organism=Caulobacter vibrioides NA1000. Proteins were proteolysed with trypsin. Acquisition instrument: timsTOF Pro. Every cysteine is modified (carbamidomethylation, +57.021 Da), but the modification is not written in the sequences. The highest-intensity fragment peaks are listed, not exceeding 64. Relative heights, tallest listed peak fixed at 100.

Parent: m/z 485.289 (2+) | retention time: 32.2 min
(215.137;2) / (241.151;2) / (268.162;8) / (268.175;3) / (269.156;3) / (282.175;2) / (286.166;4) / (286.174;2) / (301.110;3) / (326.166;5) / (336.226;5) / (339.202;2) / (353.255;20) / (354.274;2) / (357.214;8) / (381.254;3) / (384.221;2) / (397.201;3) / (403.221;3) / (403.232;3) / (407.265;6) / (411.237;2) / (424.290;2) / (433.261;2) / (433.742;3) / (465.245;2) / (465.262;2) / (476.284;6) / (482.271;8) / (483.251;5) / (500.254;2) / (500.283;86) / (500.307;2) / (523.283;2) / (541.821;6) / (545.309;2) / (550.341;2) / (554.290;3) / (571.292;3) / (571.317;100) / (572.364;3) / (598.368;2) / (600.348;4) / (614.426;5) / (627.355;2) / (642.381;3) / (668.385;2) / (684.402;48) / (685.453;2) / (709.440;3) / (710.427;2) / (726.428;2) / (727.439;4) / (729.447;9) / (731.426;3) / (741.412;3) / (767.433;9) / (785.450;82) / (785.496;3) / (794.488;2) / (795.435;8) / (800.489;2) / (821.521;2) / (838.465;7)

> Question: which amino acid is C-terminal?
That is arginine (R).

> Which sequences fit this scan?
ALTLADPIR
How sure: confident, 98%
Not ruled out: none close

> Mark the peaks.
571.317 y5, 500.283 y4, 785.450 y7, 684.402 y6, 767.433 y7-18, 482.271 y4-18, 268.162 b3-18, 476.284 p-18(2+), 483.251 y4-17, 286.166 y5(2+), 381.254 b4-18, 554.290 y5-17, 384.221 y7-18(2+), 215.137 int. LT, 286.174 b3

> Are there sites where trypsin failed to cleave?
Zero.